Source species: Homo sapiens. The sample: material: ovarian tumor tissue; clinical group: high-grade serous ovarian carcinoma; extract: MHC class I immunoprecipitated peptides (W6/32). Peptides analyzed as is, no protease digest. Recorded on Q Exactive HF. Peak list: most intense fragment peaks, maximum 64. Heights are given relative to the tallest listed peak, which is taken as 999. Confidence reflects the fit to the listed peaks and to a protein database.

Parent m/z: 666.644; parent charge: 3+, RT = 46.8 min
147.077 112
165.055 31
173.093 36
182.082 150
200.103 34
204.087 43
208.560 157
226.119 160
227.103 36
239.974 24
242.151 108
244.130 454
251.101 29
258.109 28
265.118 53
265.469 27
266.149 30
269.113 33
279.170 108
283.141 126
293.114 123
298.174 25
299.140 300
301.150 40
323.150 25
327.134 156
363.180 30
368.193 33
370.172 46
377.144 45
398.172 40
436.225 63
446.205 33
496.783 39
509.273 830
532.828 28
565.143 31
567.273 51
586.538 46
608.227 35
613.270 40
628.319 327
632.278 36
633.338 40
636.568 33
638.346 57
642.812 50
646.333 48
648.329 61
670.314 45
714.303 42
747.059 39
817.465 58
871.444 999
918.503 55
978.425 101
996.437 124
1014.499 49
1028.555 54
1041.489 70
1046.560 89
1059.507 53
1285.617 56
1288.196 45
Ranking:
1. YYAQTSPQGMPQHPPAPQ: 99%
Molecular formula: C89H128N24O27S | Calculated mass: 1996.9101 Da | Matched intensity: 65% | Organism: Homo sapiens | Stretches of unproven order: Q4-S6, P7-Q8, P11-Q12, P14-A16
Identified fragments: 147.077 (y1), 200.103 (int(AQ)), 226.119 (y2-H2O), 227.103 (y2-NH3), 244.130 (y2), 266.149 (int(PPA)), 283.141 (int(PQG)), 299.140 (a2), 301.150 (int(AQT)), 327.134 (b2), 363.180 (int(PQH)), 370.172 (int(SPQG)), 398.172 (b3), 436.225 (y8(2+)), 509.273 (y5), 628.319 (int(PQHPPA)), 642.812 (y12(2+)), 646.333 (y6), 871.444 (y8), 978.425 (b9-H2O), 996.437 (b9), 1059.507 (y10)